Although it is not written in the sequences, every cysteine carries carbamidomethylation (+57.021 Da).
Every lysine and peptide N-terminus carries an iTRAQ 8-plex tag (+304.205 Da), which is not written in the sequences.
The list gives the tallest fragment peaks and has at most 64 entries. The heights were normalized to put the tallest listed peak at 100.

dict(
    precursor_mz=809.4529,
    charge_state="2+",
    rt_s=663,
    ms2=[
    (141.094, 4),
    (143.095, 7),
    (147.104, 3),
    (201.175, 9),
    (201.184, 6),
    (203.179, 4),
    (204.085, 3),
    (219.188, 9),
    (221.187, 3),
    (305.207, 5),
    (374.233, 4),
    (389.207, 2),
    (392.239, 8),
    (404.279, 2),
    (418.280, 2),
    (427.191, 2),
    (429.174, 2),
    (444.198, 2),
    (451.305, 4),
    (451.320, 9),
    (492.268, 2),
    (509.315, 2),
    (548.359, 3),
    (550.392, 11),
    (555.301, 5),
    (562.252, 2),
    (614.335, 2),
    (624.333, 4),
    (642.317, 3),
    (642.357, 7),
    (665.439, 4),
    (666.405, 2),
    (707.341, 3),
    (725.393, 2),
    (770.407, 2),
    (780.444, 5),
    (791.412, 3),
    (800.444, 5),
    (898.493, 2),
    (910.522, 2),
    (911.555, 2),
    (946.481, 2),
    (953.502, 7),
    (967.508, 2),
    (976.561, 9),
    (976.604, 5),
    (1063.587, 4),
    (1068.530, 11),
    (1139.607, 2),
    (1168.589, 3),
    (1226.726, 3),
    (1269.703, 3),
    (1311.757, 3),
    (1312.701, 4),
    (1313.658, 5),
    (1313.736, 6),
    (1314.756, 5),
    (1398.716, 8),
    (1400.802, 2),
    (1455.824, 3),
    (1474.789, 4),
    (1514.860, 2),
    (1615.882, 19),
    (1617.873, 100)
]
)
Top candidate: SYSPVDDVK
Assignment confidence: confident, 99%
Also possible: n/a
Elemental formula: C58[13C]14H116N16[15N]2O23; Calculated monoisotopic mass: 1616.8871 Da; Intensity explained: 21%; Neutral mass: 1616.891 Da
Peak labels: 451.32: y1 | 550.39: y2 | 780.44: y4 | 976.56: y6 | 1063.59: y7 | 392.24: b1 | 555.30: b2 | 953.50: b6 | 1068.53: b7 | 624.33: b3-H2O | 614.34: a3 | 800.44: prec-H2O^2

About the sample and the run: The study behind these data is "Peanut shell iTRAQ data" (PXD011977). Organism: Arachis hypogaea. Sample details: run type: fraction series; material: shell; extract: high-pH reversed-phase peptide fraction; itraq channels: mixed treatment conditions. The proteins were cleaved with trypsin. Data acquired on TripleTOF 5600.